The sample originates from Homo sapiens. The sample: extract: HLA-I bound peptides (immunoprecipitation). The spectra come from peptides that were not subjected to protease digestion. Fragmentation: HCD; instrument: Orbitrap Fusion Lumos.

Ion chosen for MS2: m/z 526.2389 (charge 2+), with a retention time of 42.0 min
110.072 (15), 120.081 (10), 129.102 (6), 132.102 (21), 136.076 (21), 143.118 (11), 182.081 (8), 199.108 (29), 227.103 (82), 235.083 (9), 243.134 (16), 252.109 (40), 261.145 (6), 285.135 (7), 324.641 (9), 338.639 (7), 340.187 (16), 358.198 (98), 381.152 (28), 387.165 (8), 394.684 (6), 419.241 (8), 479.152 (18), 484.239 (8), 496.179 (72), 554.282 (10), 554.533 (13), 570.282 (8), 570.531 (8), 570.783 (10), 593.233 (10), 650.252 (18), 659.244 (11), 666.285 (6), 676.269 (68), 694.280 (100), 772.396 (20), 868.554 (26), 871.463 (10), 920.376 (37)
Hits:
1) NHEDPTPEI - near certain, 99%
Mods: none; Elemental formula: C44H66N12O18; Calculated mass: 1050.4618 Da; Cleavages seen: 7 of 8; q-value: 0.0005; Protein match: Sorting nexin-13 (SNX13, Q9Y5W8); Residues: 473-481; Residues whose order the peaks leave open: N1-H2
Matched peaks: 110.072 immonium H | 132.102 y1 | 199.108 int PT | 227.103 int PE | 235.083 b2-NH3 | 243.134 y2-H2O | 252.109 b2 | 261.145 y2 | 338.639 b6-H2O^2+ | 340.187 y3-H2O | 358.198 y3 | 381.152 b3 | 387.165 b7-H2O^2+ | 479.152 b4-NH3 | 496.179 b4 | 593.233 b5 | 666.285 a6 | 676.269 b6-H2O | 694.280 b6 | 920.376 b8